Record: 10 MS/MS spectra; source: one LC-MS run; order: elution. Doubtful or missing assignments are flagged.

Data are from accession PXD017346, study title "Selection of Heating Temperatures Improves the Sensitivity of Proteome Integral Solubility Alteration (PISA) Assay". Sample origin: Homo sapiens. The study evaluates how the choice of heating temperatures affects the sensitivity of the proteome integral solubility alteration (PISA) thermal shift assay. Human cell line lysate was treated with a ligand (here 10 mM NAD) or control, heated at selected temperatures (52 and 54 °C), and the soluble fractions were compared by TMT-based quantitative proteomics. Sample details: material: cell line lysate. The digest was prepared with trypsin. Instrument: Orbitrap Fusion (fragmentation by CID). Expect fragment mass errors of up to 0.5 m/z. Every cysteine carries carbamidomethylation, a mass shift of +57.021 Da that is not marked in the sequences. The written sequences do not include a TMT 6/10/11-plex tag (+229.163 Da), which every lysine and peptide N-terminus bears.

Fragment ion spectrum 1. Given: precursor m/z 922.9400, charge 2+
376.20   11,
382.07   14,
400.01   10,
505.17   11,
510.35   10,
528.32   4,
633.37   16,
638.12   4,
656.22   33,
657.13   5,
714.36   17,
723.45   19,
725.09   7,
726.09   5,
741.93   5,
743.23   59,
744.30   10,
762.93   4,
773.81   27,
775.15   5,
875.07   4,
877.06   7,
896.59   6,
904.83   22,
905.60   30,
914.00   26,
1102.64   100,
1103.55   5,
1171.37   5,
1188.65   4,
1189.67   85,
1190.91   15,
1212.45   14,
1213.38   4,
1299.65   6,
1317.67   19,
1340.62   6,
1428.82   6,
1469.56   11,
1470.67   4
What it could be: no reliable match

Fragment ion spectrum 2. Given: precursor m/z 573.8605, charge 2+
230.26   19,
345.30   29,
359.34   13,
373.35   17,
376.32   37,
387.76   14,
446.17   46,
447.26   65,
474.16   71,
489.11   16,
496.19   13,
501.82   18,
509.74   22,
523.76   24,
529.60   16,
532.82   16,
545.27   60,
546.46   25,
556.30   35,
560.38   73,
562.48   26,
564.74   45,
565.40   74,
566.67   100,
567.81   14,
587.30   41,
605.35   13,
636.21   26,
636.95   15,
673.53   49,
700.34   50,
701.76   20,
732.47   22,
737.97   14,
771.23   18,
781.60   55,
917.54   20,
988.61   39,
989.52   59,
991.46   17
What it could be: no peptide assigned

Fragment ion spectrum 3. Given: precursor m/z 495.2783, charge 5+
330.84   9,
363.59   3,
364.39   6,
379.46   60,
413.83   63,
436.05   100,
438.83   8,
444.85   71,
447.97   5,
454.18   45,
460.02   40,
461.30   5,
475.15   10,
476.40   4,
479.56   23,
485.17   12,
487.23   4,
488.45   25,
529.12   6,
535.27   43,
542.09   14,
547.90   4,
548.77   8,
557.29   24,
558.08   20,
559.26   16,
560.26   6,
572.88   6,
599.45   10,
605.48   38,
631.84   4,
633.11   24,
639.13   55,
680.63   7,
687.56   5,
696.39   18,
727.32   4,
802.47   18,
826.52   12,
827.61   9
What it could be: unassigned

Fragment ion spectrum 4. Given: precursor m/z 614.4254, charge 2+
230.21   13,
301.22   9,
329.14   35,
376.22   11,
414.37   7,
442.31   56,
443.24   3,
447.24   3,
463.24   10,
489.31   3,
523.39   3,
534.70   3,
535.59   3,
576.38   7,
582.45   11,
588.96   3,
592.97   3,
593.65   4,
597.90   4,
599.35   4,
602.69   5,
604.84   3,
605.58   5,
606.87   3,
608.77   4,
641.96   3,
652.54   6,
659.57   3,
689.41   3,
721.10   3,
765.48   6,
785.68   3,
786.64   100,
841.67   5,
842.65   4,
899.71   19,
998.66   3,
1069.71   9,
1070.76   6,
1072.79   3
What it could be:
1. VIPIISK - 70%
2. VIPLISK - 20%
Leucine and isoleucine cannot be told apart here.
Assigned peaks (best match): 376.22 -> y1+; 463.24 -> y2+; 576.38 -> y3+; 689.41 -> y4+; 786.64 -> y5+; 899.71 -> y6+; 329.14 -> b1+; 442.31 -> b2+; 652.54 -> b4+; 765.48 -> b5+; 301.22 -> a1+; 414.37 -> a2+; 605.58 -> prec-H2O++; 443.24 -> b2+ isotope

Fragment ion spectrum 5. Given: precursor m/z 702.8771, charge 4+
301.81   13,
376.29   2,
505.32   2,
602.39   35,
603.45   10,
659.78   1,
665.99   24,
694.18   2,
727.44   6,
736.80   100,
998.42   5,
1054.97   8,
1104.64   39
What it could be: no reliable match

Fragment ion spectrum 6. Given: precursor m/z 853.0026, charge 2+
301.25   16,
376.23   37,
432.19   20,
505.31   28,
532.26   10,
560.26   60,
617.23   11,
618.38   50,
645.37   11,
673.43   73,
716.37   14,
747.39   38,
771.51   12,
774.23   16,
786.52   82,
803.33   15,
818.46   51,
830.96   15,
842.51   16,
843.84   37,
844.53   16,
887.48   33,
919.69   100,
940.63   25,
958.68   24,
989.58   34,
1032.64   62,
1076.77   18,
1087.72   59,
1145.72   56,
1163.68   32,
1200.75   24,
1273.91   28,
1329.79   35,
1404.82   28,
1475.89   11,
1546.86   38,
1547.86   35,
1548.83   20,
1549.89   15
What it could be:
1. MAAAAELSLLEK - 90%
Assigned peaks: 376.23 -> y1+; 505.31 -> y2+; 618.38 -> y3+; 818.46 -> y5+; 1273.91 -> y10+; 432.19 -> b2+; 645.37 -> b5+; 774.23 -> b6+; 887.48 -> b7+; 1087.72 -> b9+; 1200.75 -> b10+; 1329.79 -> b11+; 617.23 -> a5+; 843.84 -> prec-H2O++

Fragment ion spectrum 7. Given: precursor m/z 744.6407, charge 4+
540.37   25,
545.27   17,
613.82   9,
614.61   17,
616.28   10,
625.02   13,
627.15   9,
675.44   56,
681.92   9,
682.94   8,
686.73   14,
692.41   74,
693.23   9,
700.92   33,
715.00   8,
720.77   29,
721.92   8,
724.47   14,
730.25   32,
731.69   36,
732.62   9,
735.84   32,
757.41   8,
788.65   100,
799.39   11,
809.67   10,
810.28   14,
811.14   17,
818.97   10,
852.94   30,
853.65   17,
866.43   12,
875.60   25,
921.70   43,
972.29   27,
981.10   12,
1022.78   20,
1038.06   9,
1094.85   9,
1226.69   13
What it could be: none found

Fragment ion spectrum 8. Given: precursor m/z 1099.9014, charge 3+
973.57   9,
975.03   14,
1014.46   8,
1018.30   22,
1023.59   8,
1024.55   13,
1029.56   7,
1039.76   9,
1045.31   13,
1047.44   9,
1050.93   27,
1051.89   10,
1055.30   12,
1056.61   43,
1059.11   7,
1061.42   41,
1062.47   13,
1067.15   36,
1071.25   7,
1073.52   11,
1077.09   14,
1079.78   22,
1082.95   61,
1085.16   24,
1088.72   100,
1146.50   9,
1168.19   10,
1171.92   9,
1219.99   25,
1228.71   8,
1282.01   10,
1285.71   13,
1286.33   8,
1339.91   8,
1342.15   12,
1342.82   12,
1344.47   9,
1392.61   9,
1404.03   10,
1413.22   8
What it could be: not identified

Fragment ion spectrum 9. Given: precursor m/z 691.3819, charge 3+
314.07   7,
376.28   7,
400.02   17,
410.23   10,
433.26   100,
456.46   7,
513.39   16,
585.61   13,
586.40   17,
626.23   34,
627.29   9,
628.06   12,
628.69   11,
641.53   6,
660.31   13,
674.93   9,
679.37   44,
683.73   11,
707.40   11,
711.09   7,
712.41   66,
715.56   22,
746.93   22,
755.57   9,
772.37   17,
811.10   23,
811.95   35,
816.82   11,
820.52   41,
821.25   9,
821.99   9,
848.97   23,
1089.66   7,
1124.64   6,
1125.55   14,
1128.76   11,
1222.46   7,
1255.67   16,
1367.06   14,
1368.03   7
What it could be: unidentified

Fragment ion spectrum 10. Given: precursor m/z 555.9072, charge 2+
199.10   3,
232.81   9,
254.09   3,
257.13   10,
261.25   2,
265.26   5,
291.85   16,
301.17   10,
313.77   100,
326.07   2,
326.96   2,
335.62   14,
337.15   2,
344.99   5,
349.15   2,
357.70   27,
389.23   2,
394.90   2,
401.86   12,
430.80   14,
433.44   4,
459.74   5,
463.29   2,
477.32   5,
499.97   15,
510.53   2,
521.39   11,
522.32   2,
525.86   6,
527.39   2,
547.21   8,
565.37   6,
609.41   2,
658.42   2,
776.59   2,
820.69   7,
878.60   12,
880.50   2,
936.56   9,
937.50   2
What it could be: no reliable match